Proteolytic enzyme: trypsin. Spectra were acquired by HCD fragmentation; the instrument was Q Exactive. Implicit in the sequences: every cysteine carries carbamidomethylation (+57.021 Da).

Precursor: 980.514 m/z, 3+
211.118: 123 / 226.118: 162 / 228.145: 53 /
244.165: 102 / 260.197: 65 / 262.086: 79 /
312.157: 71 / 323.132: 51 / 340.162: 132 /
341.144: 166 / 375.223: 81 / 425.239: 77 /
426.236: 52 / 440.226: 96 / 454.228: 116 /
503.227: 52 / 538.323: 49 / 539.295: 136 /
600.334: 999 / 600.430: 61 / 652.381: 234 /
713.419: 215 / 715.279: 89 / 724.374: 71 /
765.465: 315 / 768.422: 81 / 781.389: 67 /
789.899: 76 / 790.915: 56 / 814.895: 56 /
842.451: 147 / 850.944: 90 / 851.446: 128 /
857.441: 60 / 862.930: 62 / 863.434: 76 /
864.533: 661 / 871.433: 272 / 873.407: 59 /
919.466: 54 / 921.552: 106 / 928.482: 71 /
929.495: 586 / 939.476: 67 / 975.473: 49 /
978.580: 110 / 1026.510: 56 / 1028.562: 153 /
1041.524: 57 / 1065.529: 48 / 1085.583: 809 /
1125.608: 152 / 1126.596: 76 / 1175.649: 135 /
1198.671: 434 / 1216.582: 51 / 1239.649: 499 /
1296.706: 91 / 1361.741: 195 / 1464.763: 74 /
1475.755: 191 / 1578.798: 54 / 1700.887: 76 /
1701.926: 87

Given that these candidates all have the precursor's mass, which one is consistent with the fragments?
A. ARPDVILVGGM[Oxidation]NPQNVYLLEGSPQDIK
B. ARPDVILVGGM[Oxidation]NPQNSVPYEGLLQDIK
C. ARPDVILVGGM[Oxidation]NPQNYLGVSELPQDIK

C, sequence ARPDVILVGGM[Oxidation]NPQNYLGVSELPQDIK. For the b and y ions, the match counts are 20 for A, 20 for B and 25 for C.

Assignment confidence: 0.99
Fragment annotation: y5 = 600.33, y10 = 1085.58, b8 = 864.53, y8 = 929.50, b12 = 1239.65, y11 = 1198.67, b7 = 765.47, b16^2+ = 871.43, b6 = 652.38, y6 = 713.42, y12 = 1361.74, int PQD = 341.14, int PQ = 226.12, y9 = 1028.56, b11 = 1125.61, b5 = 539.30, b12-CH4SO = 1175.65, int NPQ = 340.16, y15^2+ isotope = 851.45, b2-NH3 = 211.12, int LPQD = 454.23, b10 = 978.58, b9 = 921.55, b4 = 440.23, y15^2+ = 850.94, y3 = 375.22, int M[Oxidation]N = 262.09, int PDVI = 425.24, b16-NH3^2+ isotope = 863.43, b15^2+ = 789.90, y15 = 1700.89, b14 = 1464.76, int PDV = 312.16, b14-NH3^2+ = 724.37, b15-NH3^2+ = 781.39, y2 = 260.20, b16-NH3^2+ = 862.93, b17-NH3^2+ = 919.47, b15 = 1578.80, b2 = 228.15, int PQNY = 503.23, int PDVIL = 538.32